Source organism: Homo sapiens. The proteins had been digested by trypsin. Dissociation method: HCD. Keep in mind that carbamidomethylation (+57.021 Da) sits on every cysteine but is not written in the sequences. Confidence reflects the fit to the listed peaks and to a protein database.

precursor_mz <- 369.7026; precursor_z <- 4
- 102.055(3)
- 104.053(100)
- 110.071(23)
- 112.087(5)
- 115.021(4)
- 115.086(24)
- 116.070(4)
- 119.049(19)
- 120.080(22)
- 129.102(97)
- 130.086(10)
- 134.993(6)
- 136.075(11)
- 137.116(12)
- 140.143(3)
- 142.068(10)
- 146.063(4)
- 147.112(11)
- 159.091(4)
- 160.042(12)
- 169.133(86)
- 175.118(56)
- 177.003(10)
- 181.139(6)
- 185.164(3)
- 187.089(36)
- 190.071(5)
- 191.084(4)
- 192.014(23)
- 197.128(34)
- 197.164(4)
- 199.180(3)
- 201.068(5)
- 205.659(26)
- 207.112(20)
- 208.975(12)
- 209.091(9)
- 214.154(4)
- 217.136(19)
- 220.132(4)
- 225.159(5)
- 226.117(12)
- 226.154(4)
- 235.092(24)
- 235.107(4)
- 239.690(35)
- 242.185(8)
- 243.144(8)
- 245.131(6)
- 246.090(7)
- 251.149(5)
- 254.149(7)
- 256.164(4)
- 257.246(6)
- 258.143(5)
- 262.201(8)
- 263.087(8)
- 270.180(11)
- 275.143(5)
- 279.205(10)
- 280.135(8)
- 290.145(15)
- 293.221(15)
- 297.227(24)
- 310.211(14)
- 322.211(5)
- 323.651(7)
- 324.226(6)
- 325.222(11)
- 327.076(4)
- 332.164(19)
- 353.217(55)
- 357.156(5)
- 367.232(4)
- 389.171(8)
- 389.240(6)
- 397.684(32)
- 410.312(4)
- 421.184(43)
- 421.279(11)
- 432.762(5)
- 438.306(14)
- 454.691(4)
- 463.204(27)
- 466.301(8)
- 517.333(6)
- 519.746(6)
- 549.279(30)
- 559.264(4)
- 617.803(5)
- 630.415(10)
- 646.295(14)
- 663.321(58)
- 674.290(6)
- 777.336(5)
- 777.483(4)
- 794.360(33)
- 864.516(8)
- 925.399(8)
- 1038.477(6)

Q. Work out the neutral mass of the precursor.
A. The value is 1474.781 Da, the product of (m/z − 1.00728) and 4.

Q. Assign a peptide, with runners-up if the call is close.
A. IKPVLMMNKMDR
Conf.: 99%
Alternative assignments: none in contention

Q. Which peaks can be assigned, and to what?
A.
M immonium	104.053
y5	663.321
y1	175.118
y3	421.184
y6	794.360
y6(2+)	397.684
y4	549.279
y7(2+)	463.204
y5(2+)	332.164
y2	290.145
y5-NH3	646.295
int. PVL	310.211
b4	438.306
b4-NH3	421.279
int. KPV	325.222
y7	925.399
y6-NH3(2+)	389.171
b2	242.185
y5-NH3(2+)	323.651
y8(2+)	519.746
y8	1038.477
y6-NH3	777.336
y4(2+)	275.143
b2-NH3	225.159
y10(2+)	617.803
R-NH3 immonium	112.087
b3-NH3	322.211
a4	410.312
y7-NH3(2+)	454.691

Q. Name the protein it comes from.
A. Elongation factor 2 (EEF2, P13639), residues 151 to 162.

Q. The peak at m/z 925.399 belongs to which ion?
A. The peak at m/z 925.399 belongs to y7, i.e. the last 7 residues (MMNKMDR), charge 1+.

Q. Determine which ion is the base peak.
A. m/z 104.053 is assigned as M immonium, that is, the immonium ion of methionine.

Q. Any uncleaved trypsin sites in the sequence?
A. 1 found, after K9.